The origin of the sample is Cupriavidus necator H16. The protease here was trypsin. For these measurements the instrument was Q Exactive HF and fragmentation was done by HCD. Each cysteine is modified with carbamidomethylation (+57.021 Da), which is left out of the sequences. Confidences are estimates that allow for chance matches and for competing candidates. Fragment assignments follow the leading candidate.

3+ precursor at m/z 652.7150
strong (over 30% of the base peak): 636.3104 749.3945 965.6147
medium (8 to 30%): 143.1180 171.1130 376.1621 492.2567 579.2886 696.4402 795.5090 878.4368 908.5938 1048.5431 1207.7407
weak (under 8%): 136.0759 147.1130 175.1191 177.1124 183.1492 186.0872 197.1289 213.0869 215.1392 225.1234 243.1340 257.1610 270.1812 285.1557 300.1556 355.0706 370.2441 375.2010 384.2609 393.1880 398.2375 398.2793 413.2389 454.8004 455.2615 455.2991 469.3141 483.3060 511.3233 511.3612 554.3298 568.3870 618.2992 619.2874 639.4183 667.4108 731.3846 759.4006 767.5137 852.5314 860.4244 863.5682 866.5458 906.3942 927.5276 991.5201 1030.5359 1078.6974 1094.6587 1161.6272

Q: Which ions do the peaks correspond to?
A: 175.1191 -> y1, 393.1880 -> y2, 492.2567 -> y3, 579.2886 -> y4, 636.3104 -> y5, 749.3945 -> y6, 375.2010 -> y6^2, 878.4368 -> y7, 991.5201 -> y8, 1048.5431 -> y9, 1161.6272 -> y10, 398.2793 -> b4, 511.3612 -> b5, 568.3870 -> b6, 639.4183 -> b7, 696.4402 -> b8, 795.5090 -> b9, 908.5938 -> b10, 454.8004 -> b10^2, 965.6147 -> b11, 483.3060 -> b11^2, 1078.6974 -> b12, 1207.7407 -> b13, 376.1621 -> y2-17, 618.2992 -> y5-18, 619.2874 -> y5-17, 731.3846 -> y6-18, 860.4244 -> y7-18, 1030.5359 -> y9-18, 767.5137 -> a9, 143.1180 -> internal LG-28, 171.1130 -> internal LG, 186.0872 -> internal GAG, 215.1392 -> internal LE-28, 225.1234 -> internal LE-18, 243.1340 -> internal LE, 270.1812 -> internal LGV, 285.1557 -> internal GAGV, 300.1556 -> internal GLE, 413.2389 -> internal IGLE

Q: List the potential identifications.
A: {"KLGVIGAGVIGLELGSVW(+31.99)R": "90%"}

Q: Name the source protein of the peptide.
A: Dihydrolipoyl dehydrogenase (odhL, P52992), residues 184 to 202.